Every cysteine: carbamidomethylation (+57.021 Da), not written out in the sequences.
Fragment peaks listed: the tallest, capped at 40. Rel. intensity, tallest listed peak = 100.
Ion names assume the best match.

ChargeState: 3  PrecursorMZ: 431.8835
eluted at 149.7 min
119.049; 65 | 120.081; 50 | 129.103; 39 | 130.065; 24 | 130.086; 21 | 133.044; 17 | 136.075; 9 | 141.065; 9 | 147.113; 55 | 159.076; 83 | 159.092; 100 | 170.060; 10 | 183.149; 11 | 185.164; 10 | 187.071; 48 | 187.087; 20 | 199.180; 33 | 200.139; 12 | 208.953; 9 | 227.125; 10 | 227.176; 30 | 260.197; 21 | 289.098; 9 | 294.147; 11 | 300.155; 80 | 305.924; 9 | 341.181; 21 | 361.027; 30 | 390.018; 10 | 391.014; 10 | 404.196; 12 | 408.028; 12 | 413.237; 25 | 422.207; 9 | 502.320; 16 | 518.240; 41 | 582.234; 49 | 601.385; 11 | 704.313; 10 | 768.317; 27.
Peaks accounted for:
y1 +K 147.113
y2 +M(ox) 294.147
y3 +Q 422.207
y4 +C 582.234
y5 +W 768.317
b2 +DA 187.071
b3 +L 300.155
b4 +L 413.237
y1-H2O 129.103
y1-NH3 130.086
y3-H2O 404.196
y4-CH4SO 518.240
y5-CH4SO 704.313
a2 159.076
internal LL-CO 199.180
internal LL 227.176
internal CQ 289.098
C(cam) immonium 133.044
W immonium 159.092
Shortlist: {"DALLLWCQM(ox)K": 0.99}
Modified residues: oxidation on M9
Molecular formula: C57H92N14O16S2
Mass error: +2.3 ppm
Intensity explained: 65%

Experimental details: Source species: Homo sapiens. Conditions of this sample: material: colorectal tissue, microdissected cells (FFPE); clinical group: adenoma. Digestion protease: trypsin. Fragmented by HCD.